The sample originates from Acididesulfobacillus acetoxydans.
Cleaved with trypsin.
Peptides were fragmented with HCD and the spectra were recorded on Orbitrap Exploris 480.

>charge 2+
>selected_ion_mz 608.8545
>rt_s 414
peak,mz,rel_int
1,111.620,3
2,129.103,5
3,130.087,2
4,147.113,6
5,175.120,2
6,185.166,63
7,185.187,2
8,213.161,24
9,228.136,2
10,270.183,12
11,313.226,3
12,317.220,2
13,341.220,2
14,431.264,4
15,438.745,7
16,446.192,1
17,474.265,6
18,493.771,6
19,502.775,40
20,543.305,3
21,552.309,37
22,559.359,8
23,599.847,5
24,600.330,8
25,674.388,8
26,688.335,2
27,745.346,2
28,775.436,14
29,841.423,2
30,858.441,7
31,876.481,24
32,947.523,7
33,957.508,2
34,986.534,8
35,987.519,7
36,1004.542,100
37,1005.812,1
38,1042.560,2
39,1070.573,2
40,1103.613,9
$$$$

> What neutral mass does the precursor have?
Neutral mass: 1215.694 Da; formula: (m/z − 1.00728) × 2.

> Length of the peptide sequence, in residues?
12 residues in total.

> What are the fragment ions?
{"147.113": "y1", "317.220": "y3", "431.264": "y4", "559.359": "y5", "674.388": "y6", "775.436": "y7", "876.481": "y8", "438.745": "y8 2+", "947.523": "y9", "474.265": "y9 2+", "1004.542": "y10", "502.775": "y10 2+", "1103.613": "y11", "552.309": "y11 2+", "213.161": "b2", "270.183": "b3", "341.220": "b4", "957.508": "b10", "129.103": "y1-H2O", "130.087": "y1-NH3", "986.534": "y10-H2O", "987.519": "y10-NH3", "493.771": "y10-H2O 2+", "543.305": "y11-H2O 2+", "185.166": "a2", "313.226": "a4", "599.847": "precursor-H2O 2+", "228.136": "internal VGA"}

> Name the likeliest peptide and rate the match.
IVGATTDKNGLK
Match confidence: very high, 99%